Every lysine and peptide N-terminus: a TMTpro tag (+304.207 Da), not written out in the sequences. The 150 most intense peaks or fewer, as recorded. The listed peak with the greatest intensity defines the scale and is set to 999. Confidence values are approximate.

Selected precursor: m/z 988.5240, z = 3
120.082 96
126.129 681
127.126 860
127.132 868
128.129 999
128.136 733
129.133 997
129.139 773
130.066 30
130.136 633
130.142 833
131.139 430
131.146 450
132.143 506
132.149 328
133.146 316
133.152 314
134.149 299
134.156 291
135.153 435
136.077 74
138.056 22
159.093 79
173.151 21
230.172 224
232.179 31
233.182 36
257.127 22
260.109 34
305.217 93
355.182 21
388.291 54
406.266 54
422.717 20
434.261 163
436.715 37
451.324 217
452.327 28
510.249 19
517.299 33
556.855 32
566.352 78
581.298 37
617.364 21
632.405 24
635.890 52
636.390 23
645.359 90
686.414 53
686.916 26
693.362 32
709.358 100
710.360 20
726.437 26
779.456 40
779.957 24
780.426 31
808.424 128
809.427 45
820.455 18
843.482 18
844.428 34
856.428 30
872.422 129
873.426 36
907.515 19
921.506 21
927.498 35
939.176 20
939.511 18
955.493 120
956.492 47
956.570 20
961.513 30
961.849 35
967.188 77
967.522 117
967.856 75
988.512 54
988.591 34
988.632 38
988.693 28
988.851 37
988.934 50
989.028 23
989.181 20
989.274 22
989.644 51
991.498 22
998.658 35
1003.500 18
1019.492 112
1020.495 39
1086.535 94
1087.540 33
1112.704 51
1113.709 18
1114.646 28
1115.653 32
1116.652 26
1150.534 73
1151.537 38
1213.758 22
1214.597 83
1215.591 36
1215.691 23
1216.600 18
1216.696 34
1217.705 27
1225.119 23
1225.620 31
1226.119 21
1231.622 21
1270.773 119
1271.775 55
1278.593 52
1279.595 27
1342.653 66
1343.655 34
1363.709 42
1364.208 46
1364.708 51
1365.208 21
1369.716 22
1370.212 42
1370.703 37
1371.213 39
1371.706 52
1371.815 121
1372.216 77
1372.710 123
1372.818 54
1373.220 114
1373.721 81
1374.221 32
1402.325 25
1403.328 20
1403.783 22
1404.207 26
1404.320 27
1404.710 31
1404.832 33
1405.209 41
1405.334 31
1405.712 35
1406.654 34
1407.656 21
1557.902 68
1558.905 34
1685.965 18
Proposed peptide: EM(+15.99)QYFMQQWTGTNKDK (confidence 99%)
Modifications: oxidation on M2
Elemental formula: C113[13C]21H206N26[15N]6O38S2
Monoisotopic mass: 2962.5139 Da
Mass error: +12.2 ppm
Backbone bonds with an ion: 15 of 15
From protein: Microtubule-associated protein 1B (Map1b, P14873)
Residues: 433-448
Species: Mus musculus
Precursor neutral mass: 2962.550 Da
Stretches of unproven order: none
Identified fragments: 451.324 (y1), 566.352 (y2), 998.658 (y3), 1112.704 (y4), 556.855 (y4++), 1213.758 (y5), 1270.773 (y6), 635.890 (y6++), 1371.815 (y7), 686.414 (y7++), 1557.902 (y8), 779.456 (y8++), 1685.965 (y9), 843.482 (y9++), 907.515 (y10++), 434.261 (b1), 581.298 (b2), 709.358 (b3), 872.422 (b4), 1019.492 (b5), 1150.534 (b6), 1278.593 (b7), 1406.654 (b8), 517.299 (b2-CH4SO), 645.359 (b3-CH4SO), 808.424 (b4-CH4SO), 955.493 (b5-CH4SO), 1086.535 (b6-CH4SO), 1214.597 (b7-CH4SO), 1342.653 (b8-CH4SO), 406.266 (a1), 844.428 (a4), 991.498 (a5), 967.188 (precursor-CH4SO+++), 257.127 (int. QQ), 260.109 (int. MQ), 120.082 (imm. F), 136.077 (imm. Y), 159.093 (imm. W), 305.217 (cleaved tag), 126.129 (reporter), 127.126 (reporter), 127.132 (reporter), 128.129 (reporter), 128.136 (reporter), 129.133 (reporter), 129.139 (reporter), 130.136 (reporter), 130.142 (reporter), 131.139 (reporter), 131.146 (reporter), 132.143 (reporter), 132.149 (reporter), 133.146 (reporter), 133.152 (reporter), 134.149 (reporter), 134.156 (reporter), 135.153 (reporter), 452.327 (y1 iso1), 636.390 (y6++ iso1), 686.916 (y7++ iso1), 710.360 (b3 iso1), 779.957 (y8++ iso1), 809.427 (b4-CH4SO iso1), 873.426 (b4 iso1), 956.492 (b5-CH4SO iso1), 967.522 (precursor-CH4SO+++ iso1), 967.856 (precursor-CH4SO+++ iso2), 1020.495 (b5 iso1), 1087.540 (b6-CH4SO iso1), 1113.709 (y4 iso1), 1151.537 (b6 iso1), 1215.591 (b7-CH4SO iso1), 1216.600 (b7-CH4SO iso2), 1271.775 (y6 iso1), 1279.595 (b7 iso1), 1343.655 (b8-CH4SO iso1), 1372.818 (y7 iso1), 1407.656 (b8 iso1), 1558.905 (y8 iso1)

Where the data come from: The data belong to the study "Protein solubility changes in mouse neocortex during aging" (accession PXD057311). Organism: Mus musculus. Sample details: run type: fraction series; material: neocortex; fraction: basic pH fraction 30. Digestion protease: trypsin. Run on Orbitrap Exploris 480, fragmented with HCD.